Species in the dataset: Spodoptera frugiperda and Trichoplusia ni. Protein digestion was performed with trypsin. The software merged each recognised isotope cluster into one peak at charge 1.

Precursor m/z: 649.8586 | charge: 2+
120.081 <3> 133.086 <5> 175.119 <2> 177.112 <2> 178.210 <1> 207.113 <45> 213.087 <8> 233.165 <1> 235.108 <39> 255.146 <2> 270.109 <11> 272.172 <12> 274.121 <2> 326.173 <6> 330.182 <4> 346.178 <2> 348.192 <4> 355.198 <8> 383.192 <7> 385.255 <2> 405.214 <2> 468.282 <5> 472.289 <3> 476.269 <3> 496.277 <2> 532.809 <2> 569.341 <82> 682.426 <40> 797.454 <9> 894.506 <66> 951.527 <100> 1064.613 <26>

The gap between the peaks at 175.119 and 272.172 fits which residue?
gap=97.053; residue=proline (P); residue mass=97.053

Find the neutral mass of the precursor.
Mass (neutral) 1297.703 Da, computed as (m/z − 1.00728) × 2.

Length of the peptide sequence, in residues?
Its length is 12 residues.

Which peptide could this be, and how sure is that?
SFLGPDLPSIPR
Estimated confidence: high

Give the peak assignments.
120.081 imm. F | 175.119 y1 | 207.113 a2 | 213.087 internal-PD | 235.108 b2 | 255.146 y2-NH3 | 270.109 internal-GPD | 272.172 y2 | 326.173 internal-PDL | 330.182 b3-H2O | 348.192 b3 | 383.192 internal-LGPD | 385.255 y3 | 405.214 b4 | 472.289 y4 | 476.269 y9++ | 532.809 y10++ | 569.341 y5 | 682.426 y6 | 797.454 y7 | 894.506 y8 | 951.527 y9 | 1064.613 y10

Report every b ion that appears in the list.
b2, b3 and b4.

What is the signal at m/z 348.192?
The ion at m/z 348.192 is b3, corresponding to the first 3 residues (SFL), charge 1+.